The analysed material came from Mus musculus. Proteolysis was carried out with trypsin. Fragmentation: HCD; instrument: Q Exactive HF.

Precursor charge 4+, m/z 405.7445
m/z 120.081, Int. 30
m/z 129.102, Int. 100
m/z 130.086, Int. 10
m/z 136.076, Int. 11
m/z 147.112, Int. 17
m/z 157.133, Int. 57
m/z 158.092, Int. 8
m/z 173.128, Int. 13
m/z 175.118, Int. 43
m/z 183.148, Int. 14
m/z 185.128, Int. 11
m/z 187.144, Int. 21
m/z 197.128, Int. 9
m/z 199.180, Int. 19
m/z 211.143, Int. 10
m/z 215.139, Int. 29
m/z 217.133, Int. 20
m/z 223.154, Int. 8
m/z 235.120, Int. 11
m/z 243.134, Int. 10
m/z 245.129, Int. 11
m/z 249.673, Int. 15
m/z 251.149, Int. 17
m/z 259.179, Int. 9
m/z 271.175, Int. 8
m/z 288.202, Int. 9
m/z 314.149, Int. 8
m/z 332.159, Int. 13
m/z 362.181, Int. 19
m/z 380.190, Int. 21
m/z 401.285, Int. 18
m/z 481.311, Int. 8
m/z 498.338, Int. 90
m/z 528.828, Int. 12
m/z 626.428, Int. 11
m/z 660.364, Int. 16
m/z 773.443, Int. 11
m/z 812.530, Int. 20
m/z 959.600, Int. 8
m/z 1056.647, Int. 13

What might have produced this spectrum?
ALELHPFSVKPLLR, 99%

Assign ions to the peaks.
imm. F (120.08) | a2 (157.13) | y1-NH3 (158.09) | y1 (175.12) | int(PL-CO) (183.15) | b2 (185.13) | int(PL) (211.14) | int(LE-CO) (215.14) | int(PF-CO) (217.13) | int(LH-CO) (223.15) | int(LE) (243.13) | int(PF) (245.13) | y4 2+ (249.67) | int(LH) (251.15) | y2-NH3 (271.18) | y2 (288.20) | int(PFS-H2O) (314.15) | int(PFS) (332.16) | int(ELH-H2O) (362.18) | int(ELH) (380.19) | y3 (401.29) | y4-NH3 (481.31) | y4 (498.34) | y9 2+ (528.83) | y5 (626.43) | y7 (812.53) | y8 (959.60) | y9 (1056.65)

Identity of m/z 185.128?
The ion b2 gives the peak at m/z 185.128; it corresponds to the first 2 residues (AL), charge 1+.

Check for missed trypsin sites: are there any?
No missed sites.

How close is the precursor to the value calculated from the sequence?
m/z (calc) = 405.7463; error = -4.3 ppm.

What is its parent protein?
Sperm-associated antigen 1 (Spag1, Q80ZX8), residues 498 to 511.